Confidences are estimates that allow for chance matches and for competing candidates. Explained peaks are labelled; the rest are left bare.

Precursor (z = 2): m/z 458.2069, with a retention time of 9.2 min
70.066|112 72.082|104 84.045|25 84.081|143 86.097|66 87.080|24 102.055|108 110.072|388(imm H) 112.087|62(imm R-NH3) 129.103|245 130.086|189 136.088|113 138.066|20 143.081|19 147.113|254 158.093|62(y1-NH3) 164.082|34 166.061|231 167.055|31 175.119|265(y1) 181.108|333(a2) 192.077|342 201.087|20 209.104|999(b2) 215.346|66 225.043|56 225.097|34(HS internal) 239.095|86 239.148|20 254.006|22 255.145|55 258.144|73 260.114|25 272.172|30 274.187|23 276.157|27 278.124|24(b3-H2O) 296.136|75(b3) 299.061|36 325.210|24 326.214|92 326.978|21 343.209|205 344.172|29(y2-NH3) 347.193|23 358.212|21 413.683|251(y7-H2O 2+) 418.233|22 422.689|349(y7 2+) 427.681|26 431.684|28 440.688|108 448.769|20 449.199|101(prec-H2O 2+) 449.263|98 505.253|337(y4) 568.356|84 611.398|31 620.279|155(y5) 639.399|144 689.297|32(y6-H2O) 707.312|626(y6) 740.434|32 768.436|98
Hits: {"AHSDGSWR": "99%"}
Molecular formula: C38H54N14O13
Precursor error: -0.3 ppm
Bonds covered: 5 of 7
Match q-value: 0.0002
Neutral mass: 914.399 Da

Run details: The sample was taken from Frankia alni ACN14a. The protease used was trypsin. Mass spectrometer: Q Exactive.